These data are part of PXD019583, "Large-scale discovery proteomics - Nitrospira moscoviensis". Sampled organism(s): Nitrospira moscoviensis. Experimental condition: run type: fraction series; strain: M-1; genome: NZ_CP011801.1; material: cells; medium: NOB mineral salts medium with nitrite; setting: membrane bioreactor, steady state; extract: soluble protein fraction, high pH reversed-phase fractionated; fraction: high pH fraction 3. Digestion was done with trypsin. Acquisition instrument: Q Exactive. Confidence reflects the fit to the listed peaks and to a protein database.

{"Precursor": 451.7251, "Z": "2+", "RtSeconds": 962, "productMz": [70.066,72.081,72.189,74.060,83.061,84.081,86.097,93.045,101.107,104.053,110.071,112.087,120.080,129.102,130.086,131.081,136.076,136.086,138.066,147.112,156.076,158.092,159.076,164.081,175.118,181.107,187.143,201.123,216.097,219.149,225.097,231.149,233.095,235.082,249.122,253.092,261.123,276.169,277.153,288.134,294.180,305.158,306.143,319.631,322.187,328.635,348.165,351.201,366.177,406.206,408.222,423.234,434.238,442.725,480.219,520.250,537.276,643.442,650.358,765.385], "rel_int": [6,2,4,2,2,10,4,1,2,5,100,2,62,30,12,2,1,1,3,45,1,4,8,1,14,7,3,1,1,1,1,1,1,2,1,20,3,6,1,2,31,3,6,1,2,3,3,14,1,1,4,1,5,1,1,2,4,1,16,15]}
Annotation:
* 175.118 = y1
* 322.187 = y2
* 423.234 = y3
* 537.276 = y4
* 650.358 = y5
* 765.385 = y6
* 253.092 = b2
* 366.177 = b3
* 480.219 = b4
* 158.092 = y1-NH3
* 305.158 = y2-NH3
* 406.206 = y3-NH3
* 520.250 = y4-NH3
* 235.082 = b2-H2O
* 348.165 = b3-H2O
* 225.097 = a2
* 442.725 = parent-H2O++
* 216.097 = int. NT
* 249.122 = int. TF
* 74.060 = imm(T)
* 86.097 = imm(L/I)
* 110.071 = imm(H)
* 112.087 = imm(R-NH3)
* 120.080 = imm(F)
Match: HDLNTFR
Probability correct: 0.99
Chemical formula: C39H59N13O12
Mass error: -5.5 ppm
Matched intensity: 54%
Bond coverage: 6 of 6
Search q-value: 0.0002
Protein match: TonB-dependent receptor (NITMOv2_1614, A0A0K2GAR6)
Taxon: Nitrospira moscoviensis
Neutral mass: 901.436 Da
Order not shown by the fragments: none